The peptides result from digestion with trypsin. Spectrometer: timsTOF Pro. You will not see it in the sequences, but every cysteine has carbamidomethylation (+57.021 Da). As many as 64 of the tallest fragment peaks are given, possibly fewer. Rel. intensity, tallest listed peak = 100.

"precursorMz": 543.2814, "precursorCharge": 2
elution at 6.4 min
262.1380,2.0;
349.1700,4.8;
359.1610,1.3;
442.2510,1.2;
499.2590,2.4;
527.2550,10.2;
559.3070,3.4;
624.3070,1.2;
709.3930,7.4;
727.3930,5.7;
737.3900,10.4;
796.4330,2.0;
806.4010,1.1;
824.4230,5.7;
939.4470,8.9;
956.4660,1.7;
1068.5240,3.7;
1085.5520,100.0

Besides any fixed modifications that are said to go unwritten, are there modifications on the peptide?
Nope.

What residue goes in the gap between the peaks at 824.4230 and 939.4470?
The separation is 115.0240, consistent with aspartate (D) at residue mass 115.0269.

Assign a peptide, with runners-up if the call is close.
SDRPAPISDK (secure, 99%)

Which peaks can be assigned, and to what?
mz,ion
262.1380,y2
349.1700,y3
442.2510,y8(2+)
499.2590,a5
527.2550,b5
559.3070,y5
624.3070,b6
709.3930,a7
727.3930,y7
737.3900,b7
824.4230,b8
939.4470,b9
1085.5520,parent

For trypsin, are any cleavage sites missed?
It has none.

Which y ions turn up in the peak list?
y2, y3, y5, y7 and y8.

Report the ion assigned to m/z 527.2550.
You are looking at b5 at m/z 527.2550, which corresponds to the first 5 residues (SDRPA), charge 1+.

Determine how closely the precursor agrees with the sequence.
The m/z calculates to 543.2829, so the error is -2.8 ppm.